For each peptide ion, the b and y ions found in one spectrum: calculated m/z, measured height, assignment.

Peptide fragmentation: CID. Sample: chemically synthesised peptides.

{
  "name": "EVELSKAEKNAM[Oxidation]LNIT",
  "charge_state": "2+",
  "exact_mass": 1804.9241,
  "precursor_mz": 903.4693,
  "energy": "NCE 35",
  "ions": [[843.940,100,"b15^2"],[886.452,38,"b8"],[787.398,37,"b14^2"],[1120.567,21,"y10"],[1199.627,17,"b11"],[920.487,14,"y8"],[1014.547,13,"b9"],[757.409,13,"b7"],[730.377,13,"b13^2"],[789.414,12,"y14^2"],[1049.530,11,"y9"],[1346.662,10,"b12"],[1335.694,9,"y12"],[558.277,8,"b5"],[724.893,8,"y13^2"],[1128.589,7,"b10"],[1459.746,7,"b13"],[358.161,7,"b3"],[1248.662,7,"y11"],[686.372,6,"b6"],[838.948,5,"y15^2"],[792.392,5,"y7"],[471.245,5,"b4"],[460.277,4,"y4"],[607.312,3,"y5"],[668.350,3,"y12^2"],[624.834,3,"y11^2"],[600.317,2,"b11^2"],[678.349,2,"y6"],[1448.778,1,"y13"],[347.193,1,"y3"],[1577.820,1,"y14"],[1573.789,1,"b14"],[525.268,1,"y9^2"],[507.777,1,"b9^2"]]
}

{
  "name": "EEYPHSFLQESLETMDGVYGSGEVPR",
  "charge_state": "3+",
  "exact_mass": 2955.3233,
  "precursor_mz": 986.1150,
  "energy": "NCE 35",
  "ions": [[1343.087,100,"b24^2"],[864.421,67,"y8"],[1046.962,47,"b18^2"],[701.358,43,"y7"],[1128.494,37,"b19^2"],[1293.552,31,"b23^2"],[977.447,21,"y18^2"],[1020.511,19,"y10"],[1135.538,19,"y11"],[911.404,19,"b15^2"],[1200.521,17,"b21^2"],[1157.004,17,"b20^2"],[557.304,15,"y5"],[644.336,13,"y6"],[963.489,12,"y9"],[795.360,10,"b13^2"],[684.317,9,"y13^2"],[371.240,8,"y3"],[845.883,8,"b14^2"],[1266.578,7,"y12"],[1367.626,5,"y13"],[1229.031,5,"b22^2"],[743.299,5,"b6"],[1131.510,5,"b9"],[1391.613,5,"b25^2"],[1496.669,5,"y14"],[913.417,5,"y17^2"],[500.283,4,"y4"],[1219.568,4,"y22^2"],[997.428,4,"b17^2"],[1460.669,4,"b12"],[1260.553,4,"b10"],[1033.989,3,"y19^2"],[1589.712,3,"b13"],[1347.585,3,"b11"],[674.296,3,"b11^2"],[748.838,3,"y14^2"],[1003.452,3,"b8"],[656.267,3,"b5"],[805.380,3,"y15^2"],[1349.626,2,"y24^2"],[890.368,2,"b7"],[566.259,2,"b9^2"],[502.230,2,"b8^2"],[372.153,2,"b6^2"],[1107.523,2,"y20^2"],[422.156,2,"b3"],[1825.827,1,"y17"],[568.273,1,"y11^2"],[1696.785,1,"y16"],[1936.827,1,"b16"],[519.209,1,"b4"],[482.248,1,"y9^2"],[1690.760,1,"b14"],[1821.800,1,"b15"],[432.714,1,"y8^2"],[351.182,1,"y7^2"],[1609.753,1,"y15"],[1993.848,1,"b17"],[1953.886,1,"y18"]]
}

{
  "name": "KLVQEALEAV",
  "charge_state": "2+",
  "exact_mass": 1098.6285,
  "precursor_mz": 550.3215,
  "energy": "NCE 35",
  "ions": [[491.782,100,"b9^2"],[911.520,37,"b8"],[456.263,27,"b8^2"],[982.557,19,"b9"],[782.477,16,"b7"],[189.123,10,"y2"],[469.313,9,"b4"],[341.255,8,"b3"],[669.393,7,"b6"],[318.166,5,"y3"],[759.388,4,"y7"],[598.356,4,"b5"],[431.250,4,"y4"],[631.330,3,"y6"],[502.287,2,"y5"],[391.742,2,"b7^2"],[858.457,1,"y8"],[242.186,1,"b2"],[335.200,1,"b6^2"],[971.541,1,"y9"]]
}

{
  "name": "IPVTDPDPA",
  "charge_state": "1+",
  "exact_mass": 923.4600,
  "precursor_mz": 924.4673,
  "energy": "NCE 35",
  "ions": [[738.367,100,"b7"],[526.287,60,"b5"],[399.187,15,"y4"],[615.262,12,"y6"],[811.383,10,"y8"],[514.214,5,"y5"],[310.213,4,"b3"],[835.420,4,"b8"],[411.260,3,"b4"],[714.330,1,"y7"],[302.135,1,"y3"],[623.340,1,"b6"]]
}

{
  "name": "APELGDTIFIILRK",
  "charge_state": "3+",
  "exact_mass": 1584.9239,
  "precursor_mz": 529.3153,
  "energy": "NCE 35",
  "ions": [[709.424,100,"y12^2"],[588.361,68,"y10^2"],[644.903,30,"y11^2"],[757.951,17,"y13^2"],[502.337,9,"y8^2"],[395.271,7,"y6^2"],[298.140,7,"b3"],[416.298,6,"y3"],[411.224,6,"b4"],[559.850,6,"y9^2"],[642.466,5,"y5"],[169.097,5,"b2"],[789.535,5,"y6"],[468.245,4,"b5"],[797.404,3,"b8"],[720.417,3,"b13^2"],[321.737,2,"y5^2"],[684.320,2,"b7"],[944.472,2,"b9"],[303.214,2,"y2"],[451.813,1,"y7^2"],[583.272,1,"b6"],[1057.556,1,"b10"],[265.195,1,"y4^2"],[902.619,1,"y7"],[1003.666,1,"y8"],[529.382,1,"y4"],[1175.715,1,"y10"],[1170.641,1,"b11"],[1288.799,1,"y11"]]
}

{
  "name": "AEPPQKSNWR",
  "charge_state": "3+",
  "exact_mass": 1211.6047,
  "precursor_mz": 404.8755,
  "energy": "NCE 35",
  "ions": [[506.770,100,"y8^2"],[201.087,27,"b2"],[458.243,2,"y7^2"],[562.273,2,"y4"],[519.754,2,"b9^2"],[345.688,1,"y5^2"],[298.140,1,"b3"],[571.291,1,"y9^2"],[369.693,1,"b7^2"],[361.198,1,"y2"],[175.119,1,"y1"],[523.251,1,"b5"],[475.241,1,"y3"],[181.103,1,"y2^2"],[690.368,1,"y5"],[915.480,1,"y7"]]
}

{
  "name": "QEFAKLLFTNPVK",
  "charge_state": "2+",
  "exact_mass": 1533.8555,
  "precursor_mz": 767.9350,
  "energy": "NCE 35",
  "ions": [[931.561,100,"y8"],[818.477,94,"y7"],[705.393,82,"y6"],[1059.656,33,"y9"],[639.384,33,"y11^2"],[1130.693,28,"y10"],[1277.762,27,"y11"],[558.325,26,"y5"],[343.234,26,"y3"],[703.906,18,"y12^2"],[457.277,17,"y4"],[830.477,17,"b7"],[717.393,17,"b6"],[694.882,13,"b12^2"],[405.177,13,"b3"],[530.332,11,"y9^2"],[1192.636,10,"b10"],[977.545,9,"b8"],[1388.757,8,"b12"],[604.309,7,"b5"],[476.214,7,"b4"],[565.850,6,"y10^2"],[1078.593,6,"b9"],[258.108,5,"b2"],[645.348,4,"b11^2"],[1406.804,3,"y12"],[596.822,2,"b10^2"],[539.800,2,"b9^2"],[353.200,1,"y6^2"],[359.200,1,"b6^2"],[466.284,1,"y8^2"],[246.181,1,"y2"],[1289.689,1,"b11"],[489.276,1,"b8^2"]]
}